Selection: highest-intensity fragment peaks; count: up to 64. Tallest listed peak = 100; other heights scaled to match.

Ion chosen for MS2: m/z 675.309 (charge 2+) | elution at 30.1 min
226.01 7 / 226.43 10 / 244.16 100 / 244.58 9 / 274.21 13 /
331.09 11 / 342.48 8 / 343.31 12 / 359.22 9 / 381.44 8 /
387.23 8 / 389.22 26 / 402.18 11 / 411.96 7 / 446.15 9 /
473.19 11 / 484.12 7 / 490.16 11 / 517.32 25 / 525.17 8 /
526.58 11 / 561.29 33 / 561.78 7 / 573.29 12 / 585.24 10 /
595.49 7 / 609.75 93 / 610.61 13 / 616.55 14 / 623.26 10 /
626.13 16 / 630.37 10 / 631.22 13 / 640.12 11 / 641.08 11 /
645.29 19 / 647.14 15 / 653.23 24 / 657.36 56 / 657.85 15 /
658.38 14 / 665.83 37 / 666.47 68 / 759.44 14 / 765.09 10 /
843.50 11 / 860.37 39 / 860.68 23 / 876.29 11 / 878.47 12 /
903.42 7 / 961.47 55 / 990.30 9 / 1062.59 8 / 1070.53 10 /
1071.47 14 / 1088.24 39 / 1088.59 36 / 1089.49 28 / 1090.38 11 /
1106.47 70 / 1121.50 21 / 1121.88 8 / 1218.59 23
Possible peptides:
1) MPC(+57.02)TTNQSSVPK, almost certain, 99%
Modifications: carbamidomethylation on C3 | Chemical formula: C54H92N16O20S2 | Calculated mass: 1348.6115 Da | Matched intensity: 50% | Backbone bonds with an ion: 9 of 11 | Taxon: Prymnesium parvum
Annotation:
226.01: y2-H2O
244.16: y2
343.31: y3
389.22: b3
490.16: b4
517.32: y5
561.29: y10^2
573.29: b5-H2O
609.75: y11^2
645.29: y6
666.47: prec-H2O^2
759.44: y7
860.37: y8
903.42: b8-NH3
961.47: y9
990.30: b9-NH3
1106.47: b10
1121.50: y10
1218.59: y11

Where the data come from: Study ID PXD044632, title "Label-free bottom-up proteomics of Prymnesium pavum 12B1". The sample was sourced from Prymnesium parvum. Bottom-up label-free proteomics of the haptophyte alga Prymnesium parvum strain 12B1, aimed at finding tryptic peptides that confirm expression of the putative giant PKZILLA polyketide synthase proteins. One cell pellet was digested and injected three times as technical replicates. Digested with trypsin. Instrument and fragmentation method: Orbitrap Fusion, CID. Low-resolution MS/MS; allow 0.5 m/z on fragment masses.